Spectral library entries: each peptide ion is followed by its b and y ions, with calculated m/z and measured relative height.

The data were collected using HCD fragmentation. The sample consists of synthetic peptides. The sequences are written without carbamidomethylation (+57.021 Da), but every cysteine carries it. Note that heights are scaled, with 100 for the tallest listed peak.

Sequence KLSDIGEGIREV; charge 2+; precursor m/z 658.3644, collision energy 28
242.186 14 b2
329.218 4 b3
403.230 4 y3
444.245 20 b4
535.304 7 b10++
557.329 12 b5
573.336 15 y5
599.825 8 b11++
702.378 7 y6
743.393 5 b7
759.400 54 y7
872.484 39 y8
913.499 2 b9
987.511 17 y9
1074.543 100 y10
1187.627 46 y11

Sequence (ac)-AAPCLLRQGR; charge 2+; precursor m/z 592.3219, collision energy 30
175.119 32 y1
185.092 17 b2
360.199 17 y3
371.738 8 y6++
442.175 9 b4
500.279 100 y8++
516.300 8 y4
535.798 42 y9++
824.445 12 b7
999.552 9 y8
1009.525 20 b9

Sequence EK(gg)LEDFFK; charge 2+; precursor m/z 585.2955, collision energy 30
147.113 47 y1
294.181 41 y2
372.188 16 b2
441.250 36 y3
485.272 11 b3
520.774 12 y7++
556.277 45 y4
614.314 3 b4
685.319 53 y5
798.403 100 y6
876.410 4 b6
1023.478 4 b7

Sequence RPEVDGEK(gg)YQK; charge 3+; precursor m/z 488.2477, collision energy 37
147.113 23 y1
254.161 35 b2
275.171 13 y2
299.153 3 b5++
383.204 100 b3
405.211 3 y5++
438.235 39 y3
482.272 35 b4
513.254 4 b8++
597.299 67 b5
654.321 43 b6
680.373 20 y4
783.363 40 b7
809.415 9 y5
866.437 10 y6
981.464 5 y7
1025.501 3 b8

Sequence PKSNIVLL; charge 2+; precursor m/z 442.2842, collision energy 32
132.102 53 y1
226.155 23 b2
245.186 74 y2
270.661 8 b5++
320.195 5 b6++
376.737 1 b7++
427.230 14 b4
540.314 80 b5
639.382 100 b6
658.413 3 y6
752.466 20 b7
786.508 2 y7

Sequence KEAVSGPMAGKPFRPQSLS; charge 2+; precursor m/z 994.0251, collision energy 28
258.145 14 b2
329.182 10 b3
428.250 27 b4
515.282 18 b5
531.277 15 y5
572.304 18 b6
669.357 4 b7
687.378 9 y6
708.377 3 y13++
728.890 3 b14++
736.888 13 y14++
780.404 24 y15++
800.397 9 b8
829.938 21 y16++
834.447 5 y7
841.446 14 b16++
865.456 58 y17++
871.434 24 b9
884.962 10 b17++
928.456 8 b10
929.978 29 y18++
931.500 100 y8
941.504 51 b18++
1056.551 43 b11
1059.595 9 y9
1116.616 40 y10
1187.653 14 y11
1318.694 3 y12
1415.746 17 y13
1456.773 4 b14
1472.768 13 y14
1559.800 12 y15

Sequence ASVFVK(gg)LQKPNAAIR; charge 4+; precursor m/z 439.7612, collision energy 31
159.076 20 b2
175.119 11 y1
257.161 3 y7+++
258.145 6 b3
288.203 6 y2
321.190 17 y6++
359.240 9 y3
385.238 24 y7++
405.213 5 b4
418.254 18 y10+++
430.277 7 y4
449.267 11 y8++
451.277 22 y11+++
490.281 4 b13+++
500.300 19 y12+++
504.282 2 b5
505.809 41 y9++
533.323 2 y13+++
544.320 9 y5
626.878 86 y10++
641.373 100 y6
676.412 49 y11++
749.946 41 y12++
769.468 19 y7
859.504 2 b7
897.526 12 y8
1010.611 9 y9

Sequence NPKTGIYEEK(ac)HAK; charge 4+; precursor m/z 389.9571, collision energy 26
147.113 8 y1
218.150 8 y2
263.161 5 y4++
316.159 25 y7+++
327.682 6 y5++
355.209 10 y3
392.203 18 y6++
473.735 100 y7++
481.593 28 y12+++
498.267 7 b5
525.314 12 y4
530.277 3 y8++
558.788 4 y9++
609.312 13 y10++
611.351 4 b6
654.357 32 y5
673.359 9 y11++
783.400 20 y6
946.463 8 y7

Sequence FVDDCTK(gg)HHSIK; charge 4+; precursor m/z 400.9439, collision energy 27
147.113 16 y1
242.648 8 y4++
247.144 15 b2
260.197 5 y2
311.177 6 y5++
347.229 14 y3
362.171 3 b3
375.526 8 y8+++
413.868 10 y9+++
432.246 11 y6++
452.210 54 y10+++
477.198 4 b4
482.770 22 y7++
484.288 15 y4
485.233 16 y11+++
490.711 3 b7++
562.785 46 y8++
620.299 52 y9++
677.812 100 y10++
863.485 2 y6
964.532 2 y7

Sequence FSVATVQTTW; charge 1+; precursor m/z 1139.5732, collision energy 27
205.097 35 y1
235.108 9 b2
306.145 52 y2
334.176 33 b3
405.213 41 b4
407.193 30 y3
506.261 61 b5
535.251 100 y4
605.329 70 b6
634.320 28 y5
733.388 52 b7
735.367 22 y6
806.404 15 y7
834.436 43 b8
905.473 4 y8
935.483 13 b9